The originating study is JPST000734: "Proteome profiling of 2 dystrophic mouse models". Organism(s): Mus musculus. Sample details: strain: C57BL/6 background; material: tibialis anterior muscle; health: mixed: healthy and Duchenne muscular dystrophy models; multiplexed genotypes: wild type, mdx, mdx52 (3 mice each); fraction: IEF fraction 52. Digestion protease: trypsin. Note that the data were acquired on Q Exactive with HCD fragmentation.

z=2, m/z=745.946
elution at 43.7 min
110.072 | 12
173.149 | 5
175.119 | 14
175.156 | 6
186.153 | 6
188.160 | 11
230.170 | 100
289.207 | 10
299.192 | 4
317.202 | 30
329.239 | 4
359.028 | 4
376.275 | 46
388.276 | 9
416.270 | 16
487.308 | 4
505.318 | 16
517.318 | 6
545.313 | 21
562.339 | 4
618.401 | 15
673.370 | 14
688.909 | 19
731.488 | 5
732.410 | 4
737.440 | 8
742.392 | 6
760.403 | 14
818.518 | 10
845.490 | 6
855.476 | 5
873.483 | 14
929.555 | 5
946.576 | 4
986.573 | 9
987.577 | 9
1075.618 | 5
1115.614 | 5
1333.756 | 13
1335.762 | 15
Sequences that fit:
1. [+229.1629]-SVEQSLLEK[+229.1629] | 99%
Modifications: a TMT 6/10/11-plex tag on the N-terminus and a TMT 6/10/11-plex tag on K9 | Chemical formula: C60[13C]8H117N13[15N]2O21 | Calculated mass: 1489.8758 Da | Order not fixed by the main ion series: none
Peak annotations: {"y1": 376.275, "y2": 505.318, "y3": 618.401, "y4": 731.488, "y5": 818.518, "y6": 946.576, "y7": 1075.618, "b1": 317.202, "b2": 416.270, "b3": 545.313, "b4": 673.370, "b5": 760.403, "b6": 873.483, "b7": 986.573, "b8": 1115.614, "y2-18": 487.308, "y6-17": 929.555, "b5-18": 742.392, "b6-18": 855.476, "a1": 289.207, "a2": 388.276, "a3": 517.318, "a5": 732.410, "a6": 845.490, "intact tag": 230.170, "b7 isotope": 987.577}